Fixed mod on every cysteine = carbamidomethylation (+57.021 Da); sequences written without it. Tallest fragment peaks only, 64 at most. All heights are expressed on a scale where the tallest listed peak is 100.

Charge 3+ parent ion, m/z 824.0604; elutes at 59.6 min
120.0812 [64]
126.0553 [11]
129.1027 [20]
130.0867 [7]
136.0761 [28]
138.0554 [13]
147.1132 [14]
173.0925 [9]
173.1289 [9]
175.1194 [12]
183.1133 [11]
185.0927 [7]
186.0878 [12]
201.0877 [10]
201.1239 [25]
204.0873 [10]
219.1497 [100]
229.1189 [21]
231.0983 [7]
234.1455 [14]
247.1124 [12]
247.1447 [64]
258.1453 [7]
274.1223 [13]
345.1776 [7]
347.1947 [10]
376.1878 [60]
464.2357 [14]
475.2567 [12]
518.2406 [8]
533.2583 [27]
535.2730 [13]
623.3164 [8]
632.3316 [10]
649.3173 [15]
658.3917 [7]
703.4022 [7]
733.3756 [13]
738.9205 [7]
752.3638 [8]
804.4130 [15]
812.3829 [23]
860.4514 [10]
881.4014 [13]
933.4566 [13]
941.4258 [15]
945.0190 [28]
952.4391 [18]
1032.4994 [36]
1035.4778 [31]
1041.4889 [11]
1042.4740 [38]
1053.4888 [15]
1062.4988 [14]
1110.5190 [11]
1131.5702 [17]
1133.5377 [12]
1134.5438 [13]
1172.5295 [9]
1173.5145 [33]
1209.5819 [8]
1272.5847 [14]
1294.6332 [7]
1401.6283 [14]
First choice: VTVDHAEEATVGQAEEATVGQ[+0.9840]AEK, probability 95%
Mods: deamidation on Q21
Molecular formula: C102H164N28O43
Calculated monoisotopic mass: 2469.1507 Da
Share of listed intensity explained: 29%
Taxon: Mus musculus
Fragment ions:
129.1027	y1-H2O
130.0867	y1-NH3
147.1132	y1
173.1289	a2
183.1133	b2-H2O
201.1239	b2
258.1453	y2-H2O
347.1947	y3
518.2406	b10-H2O²⁺
533.2583	y5
623.3164	b6
632.3316	y6
733.3756	y7
752.3638	b7
804.4130	y8
881.4014	b8
933.4566	y9
952.4391	b9
1035.4778	b10-H2O
1053.4888	b10
1062.4988	y10
1133.5377	y11
1134.5438	b11-H2O
1209.5819	b12

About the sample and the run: Sample details: organism: Mus musculus; material: brain; treatment: sialidase. Enzymatic digestion was performed using trypsin. Run on Orbitrap Fusion Lumos, fragmented with HCD.